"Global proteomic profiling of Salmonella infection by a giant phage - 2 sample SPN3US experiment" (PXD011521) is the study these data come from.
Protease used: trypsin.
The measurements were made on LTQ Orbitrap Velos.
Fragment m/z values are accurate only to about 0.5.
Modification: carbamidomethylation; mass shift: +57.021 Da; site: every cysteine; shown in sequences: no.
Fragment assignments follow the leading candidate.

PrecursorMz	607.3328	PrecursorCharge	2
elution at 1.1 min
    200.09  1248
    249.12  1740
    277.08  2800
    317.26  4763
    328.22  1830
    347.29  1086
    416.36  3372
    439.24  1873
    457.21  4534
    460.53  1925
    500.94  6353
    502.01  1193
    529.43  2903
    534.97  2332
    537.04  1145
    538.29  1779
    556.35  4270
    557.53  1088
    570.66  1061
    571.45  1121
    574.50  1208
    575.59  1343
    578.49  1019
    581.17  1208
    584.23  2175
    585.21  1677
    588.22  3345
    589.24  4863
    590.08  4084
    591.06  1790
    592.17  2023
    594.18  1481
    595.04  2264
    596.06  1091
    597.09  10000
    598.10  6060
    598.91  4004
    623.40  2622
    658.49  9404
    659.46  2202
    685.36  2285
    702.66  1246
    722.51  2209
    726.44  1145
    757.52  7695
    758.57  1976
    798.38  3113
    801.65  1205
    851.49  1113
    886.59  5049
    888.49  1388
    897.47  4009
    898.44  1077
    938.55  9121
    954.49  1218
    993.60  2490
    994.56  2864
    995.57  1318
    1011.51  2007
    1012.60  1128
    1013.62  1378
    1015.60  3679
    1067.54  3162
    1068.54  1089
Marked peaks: 317.26 (y_3 +GIK) | 416.36 (y_4 +V) | 529.43 (y_5 +I) | 658.49 (y_6 +E) | 757.52 (y_7 +V) | 886.59 (y_8 +E) | 1015.60 (y_9 +E) | 537.04 (y_10++ +G) | 328.22 (b_3 +[Acetyl]-VGE) | 457.21 (b_4 +E) | 556.35 (b_5 +V) | 685.36 (b_6 +E) | 798.38 (b_7 +I) | 897.47 (b_8 +V) | 954.49 (b_9 +G) | 1067.54 (b_10 +I) | 439.24 (b_4-H2O) | 538.29 (b_5-H2O) | 557.53 (b_5 13C) | 659.46 (y_6 13C) | 758.57 (y_7 13C) | 898.44 (b_8 13C) | 1068.54 (b_10 13C)
Best match: [Acetyl]-VGEEVEIVGIK
Reliability: 85%
Competing matches: none found
Molecular formula: C54H92N12O19
Monoisotopic mass: 1212.6602 Da
Precursor error: -7.5 ppm
Share of listed intensity explained: 42%
Bonds covered: 10 of 10
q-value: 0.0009
Order taken from the database: none